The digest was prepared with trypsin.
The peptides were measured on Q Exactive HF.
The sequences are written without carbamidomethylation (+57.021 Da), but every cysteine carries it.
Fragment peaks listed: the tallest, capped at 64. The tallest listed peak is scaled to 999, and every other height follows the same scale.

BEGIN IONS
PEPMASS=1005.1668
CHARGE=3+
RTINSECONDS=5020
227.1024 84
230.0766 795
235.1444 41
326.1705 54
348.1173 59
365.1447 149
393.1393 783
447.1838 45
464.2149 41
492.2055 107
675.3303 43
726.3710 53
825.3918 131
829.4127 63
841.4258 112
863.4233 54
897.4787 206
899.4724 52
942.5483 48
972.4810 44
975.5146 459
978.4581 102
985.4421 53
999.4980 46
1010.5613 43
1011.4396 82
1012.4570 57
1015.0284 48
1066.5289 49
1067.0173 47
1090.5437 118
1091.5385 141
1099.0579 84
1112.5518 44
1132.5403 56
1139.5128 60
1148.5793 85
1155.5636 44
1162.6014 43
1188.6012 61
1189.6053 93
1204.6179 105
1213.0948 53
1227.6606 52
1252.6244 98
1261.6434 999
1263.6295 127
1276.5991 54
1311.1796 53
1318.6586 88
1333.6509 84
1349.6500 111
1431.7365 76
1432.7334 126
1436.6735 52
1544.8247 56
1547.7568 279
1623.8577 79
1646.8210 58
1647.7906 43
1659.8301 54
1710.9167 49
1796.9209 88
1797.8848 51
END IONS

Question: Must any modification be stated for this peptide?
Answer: No, nothing to report.

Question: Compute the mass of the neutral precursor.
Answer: The calculation (m/z − 1.00728) × 3 returns 3012.479 Da.

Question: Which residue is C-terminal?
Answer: It is lysine (K).

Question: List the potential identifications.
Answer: {"DNYVPEVSALEHDIIEVDPETKEMLK": 0.99}

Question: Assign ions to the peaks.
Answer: 227.1024 is int. PE, 230.0766 is b2, 326.1705 is int. VPE, 365.1447 is a3, 393.1393 is b3, 464.2149 is a4, 492.2055 is b4, 975.5146 is y8, 999.4980 is precursor-NH3+++, 1090.5437 is y9, 1091.5385 is y9 isotope, 1099.0579 is y19++, 1148.5793 is y20++, 1189.6053 is y10, 1204.6179 is y21-NH3++, 1213.0948 is y21++, 1252.6244 is y22-H2O++, 1261.6434 is y22++, 1311.1796 is y23++, 1318.6586 is y11, 1431.7365 is y12, 1432.7334 is y12 isotope, 1544.8247 is y13, 1659.8301 is y14, 1796.9209 is y15

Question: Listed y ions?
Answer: y8, y9, y10, y11, y12, y13, y14, y15, y19, y20, y21, y22 and y23.

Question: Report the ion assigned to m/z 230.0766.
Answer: mz=230.0766; ion=b2; description=the first 2 residues (DN), charge 1+

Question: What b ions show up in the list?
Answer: b2, b3 and b4.